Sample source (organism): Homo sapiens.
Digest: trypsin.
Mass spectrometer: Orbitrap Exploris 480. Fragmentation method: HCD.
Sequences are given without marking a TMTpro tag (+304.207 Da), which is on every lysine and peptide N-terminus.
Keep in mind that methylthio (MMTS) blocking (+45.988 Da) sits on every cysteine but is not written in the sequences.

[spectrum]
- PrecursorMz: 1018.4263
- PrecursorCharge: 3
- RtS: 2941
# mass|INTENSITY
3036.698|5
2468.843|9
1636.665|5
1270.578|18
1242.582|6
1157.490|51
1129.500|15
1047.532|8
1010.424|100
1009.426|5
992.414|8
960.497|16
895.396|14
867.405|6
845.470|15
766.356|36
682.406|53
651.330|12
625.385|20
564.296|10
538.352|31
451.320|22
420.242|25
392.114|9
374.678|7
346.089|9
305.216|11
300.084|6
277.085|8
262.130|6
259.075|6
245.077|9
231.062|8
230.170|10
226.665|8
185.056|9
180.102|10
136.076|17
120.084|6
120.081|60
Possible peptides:
1. DSGSDEDFLM(+15.99)EDDDDSDYGSSK [0.99]
PTMs: oxidation on M10 | Formula: C112[13C]14H187N25[15N]4O56S | Explained intensity: 88% | Backbone bonds with an ion: 16 of 21 | Species: Homo sapiens | Precursor neutral mass: 3052.257 Da
Matched peaks: 120.081 is immonium F | 136.076 is immonium Y | 231.062 is int(DD) | 245.077 is int(DE) | 259.075 is int(M(+15.99)E-H2O) | 277.085 is int(M(+15.99)E) | 305.216 is cleaved tag | 346.089 is int(DDD) | 392.114 is int(M(+15.99)ED) | 420.242 is b1 | 451.320 is y1 | 538.352 is y2 | 564.296 is b3 | 625.385 is y3 | 651.330 is b4 | 682.406 is y4 | 766.356 is b5 | 845.470 is y5 | 867.405 is a6 | 895.396 is b6 | 960.497 is y6 | 992.414 is b7-H2O | 1010.424 is b7 | 1047.532 is y7 | 1129.500 is a8 | 1157.490 is b8 | 1242.582 is a9 | 1270.578 is b9 | 1636.665 is y12